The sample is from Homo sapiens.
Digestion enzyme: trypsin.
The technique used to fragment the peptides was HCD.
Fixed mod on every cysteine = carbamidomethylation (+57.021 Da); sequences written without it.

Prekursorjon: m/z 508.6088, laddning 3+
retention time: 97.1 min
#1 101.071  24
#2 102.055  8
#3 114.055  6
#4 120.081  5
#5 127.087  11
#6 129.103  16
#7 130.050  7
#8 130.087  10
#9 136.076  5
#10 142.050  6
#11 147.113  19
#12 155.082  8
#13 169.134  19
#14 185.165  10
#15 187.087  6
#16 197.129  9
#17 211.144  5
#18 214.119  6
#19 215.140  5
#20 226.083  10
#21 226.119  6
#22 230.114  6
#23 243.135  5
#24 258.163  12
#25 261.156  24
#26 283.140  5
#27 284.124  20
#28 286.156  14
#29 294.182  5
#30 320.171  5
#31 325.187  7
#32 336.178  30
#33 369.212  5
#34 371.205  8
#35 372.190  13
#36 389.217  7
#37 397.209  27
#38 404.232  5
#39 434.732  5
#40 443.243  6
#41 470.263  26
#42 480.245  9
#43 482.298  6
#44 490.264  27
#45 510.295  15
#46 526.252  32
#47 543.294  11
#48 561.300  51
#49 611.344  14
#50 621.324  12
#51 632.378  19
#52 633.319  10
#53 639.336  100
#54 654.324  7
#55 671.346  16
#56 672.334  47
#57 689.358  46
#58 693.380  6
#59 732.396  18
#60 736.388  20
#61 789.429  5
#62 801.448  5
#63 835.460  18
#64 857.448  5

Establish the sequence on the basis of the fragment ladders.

The precursor has m/z 508.6088 and charge 3+, which gives a neutral mass of 1522.805 Da.

The y-ion series, read from the C-terminus, with a start of 19.018 (water plus a proton):
y1 147.113: +128.095 = K
y2 261.156: +114.043 = N
y3 389.217: +128.061 = Q
y4 490.264: +101.047 = T
y5 561.300: +71.036 = A
y6 689.358: +128.058 = Q
How far from the last y ion to MH+? 834.45 = an unresolved gap

b ions, from the N-terminus, starting at a proton (1.007):
b2 211.144: +210.137 = a gap that could be L/I + P
b? 397.209: +186.065 = a gap that could be W, or A + D, or E + G
b? 510.295: +113.086 = L/I
b? 639.336: +129.041 = E
b? 736.388: +97.052 = P
b? 835.460: +99.072 = V

Combined: [210.137 Da][186.065 Da]LEPVQATQNK. These steps give only the mass of each gap. Any L could be I.

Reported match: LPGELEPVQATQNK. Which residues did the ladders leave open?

Gap 210.137 -> LP (210.137)
Gap 186.065 -> GE (186.064)
Total: 1522.799 Da calculated, 1522.805 Da from the precursor.

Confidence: high
Ion assignments: 147.113 -> y1; 261.156 -> y2; 389.217 -> y3; 490.264 -> y4; 561.300 -> y5; 689.358 -> y6; 443.243 -> y8(2+); 211.144 -> b2; 397.209 -> b4; 510.295 -> b5; 639.336 -> b6; 736.388 -> b7; 835.460 -> b8; 129.103 -> y1-H2O; 130.087 -> y1-NH3; 371.205 -> y3-H2O; 372.190 -> y3-NH3; 543.294 -> y5-H2O; 671.346 -> y6-H2O; 672.334 -> y6-NH3; 336.178 -> y6-H2O(2+); 434.732 -> y8-NH3(2+); 621.324 -> b6-H2O; 369.212 -> a4; 482.298 -> a5; 611.344 -> a6; 127.087 -> internal-PG-CO; 155.082 -> internal-PG; 169.134 -> internal-PV-CO; 197.129 -> internal-PV; 215.140 -> internal-EL-CO; 230.114 -> internal-TQ; 243.135 -> internal-EL; 284.124 -> internal-PGE; 325.187 -> internal-PVQ; 526.252 -> internal-PGELE; 101.071 -> immonium Q; 102.055 -> immonium E